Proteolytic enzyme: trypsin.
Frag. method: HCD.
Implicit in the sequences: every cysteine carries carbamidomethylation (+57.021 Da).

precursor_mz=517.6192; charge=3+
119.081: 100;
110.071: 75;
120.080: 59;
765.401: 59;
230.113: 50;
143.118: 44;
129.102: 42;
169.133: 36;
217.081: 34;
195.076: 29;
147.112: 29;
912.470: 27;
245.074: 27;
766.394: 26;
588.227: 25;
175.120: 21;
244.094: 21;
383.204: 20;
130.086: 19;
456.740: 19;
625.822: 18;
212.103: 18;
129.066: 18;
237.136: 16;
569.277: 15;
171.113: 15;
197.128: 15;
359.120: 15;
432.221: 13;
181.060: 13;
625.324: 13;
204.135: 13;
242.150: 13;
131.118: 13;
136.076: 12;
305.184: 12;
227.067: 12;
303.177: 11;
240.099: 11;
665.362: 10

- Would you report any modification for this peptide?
  The answer is no.

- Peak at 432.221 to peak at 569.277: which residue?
  For a gap of 137.056, the match is histidine (H), with residue mass 137.059.

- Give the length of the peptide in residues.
  13 amino acid residues.

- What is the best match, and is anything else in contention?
  GIIQQVFPVHEQR - high, 99%

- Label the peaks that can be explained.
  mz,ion
175.120,y1
303.177,y2
432.221,y3
569.277,y4
765.401,y6
383.204,y6++
912.470,y7
456.740,y7++
171.113,b2
625.324,y10-H2O++
625.822,y10-NH3++
143.118,a2
110.071,Imm-H
120.080,Imm-F

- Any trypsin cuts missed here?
  None.